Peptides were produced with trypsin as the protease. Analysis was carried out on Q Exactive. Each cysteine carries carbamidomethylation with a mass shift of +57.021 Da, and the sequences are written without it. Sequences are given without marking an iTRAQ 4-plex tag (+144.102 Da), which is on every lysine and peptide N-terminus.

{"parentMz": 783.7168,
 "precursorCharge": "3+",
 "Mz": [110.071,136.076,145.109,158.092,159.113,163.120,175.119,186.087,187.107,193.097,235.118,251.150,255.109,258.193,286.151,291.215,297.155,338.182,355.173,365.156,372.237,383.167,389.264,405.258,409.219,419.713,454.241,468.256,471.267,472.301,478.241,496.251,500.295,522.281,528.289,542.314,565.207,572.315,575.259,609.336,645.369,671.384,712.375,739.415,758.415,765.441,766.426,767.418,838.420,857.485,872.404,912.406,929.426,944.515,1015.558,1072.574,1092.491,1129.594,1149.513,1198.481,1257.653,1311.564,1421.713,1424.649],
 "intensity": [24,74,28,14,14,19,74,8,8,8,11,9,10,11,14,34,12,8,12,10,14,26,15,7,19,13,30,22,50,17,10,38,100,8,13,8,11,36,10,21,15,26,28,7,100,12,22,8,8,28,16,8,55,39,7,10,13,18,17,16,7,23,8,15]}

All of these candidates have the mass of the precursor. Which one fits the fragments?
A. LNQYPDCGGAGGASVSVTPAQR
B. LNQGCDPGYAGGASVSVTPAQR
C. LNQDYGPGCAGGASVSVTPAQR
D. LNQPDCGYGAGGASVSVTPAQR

LNQPDCGYGAGGASVSVTPAQR (D). A count of matched b and y ions gives 16 for A, 15 for B, 14 for C and 19 for D.

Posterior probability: 99%
Assignments: 136.076 = immonium Y; 145.109 = cleaved tag; 158.092 = y1-NH3+; 159.113 = int(SV-CO); 175.119 = y1+; 186.087 = int(GAG); 187.107 = int(SV); 258.193 = b1+; 286.151 = y2-NH3+; 297.155 = int(PAQ); 372.237 = b2+; 454.241 = y4-NH3+; 471.267 = y4+; 472.301 = a3+; 500.295 = b3+; 572.315 = y5+; 671.384 = y6+; 712.375 = b5+; 758.415 = y7+; 857.485 = y8+; 872.404 = b6+; 912.406 = b7-NH3+; 929.426 = b7+; 944.515 = y9+; 1015.558 = y10+; 1072.574 = y11+; 1092.491 = b8+; 1129.594 = y12+; 1149.513 = b9+; 1257.653 = y14+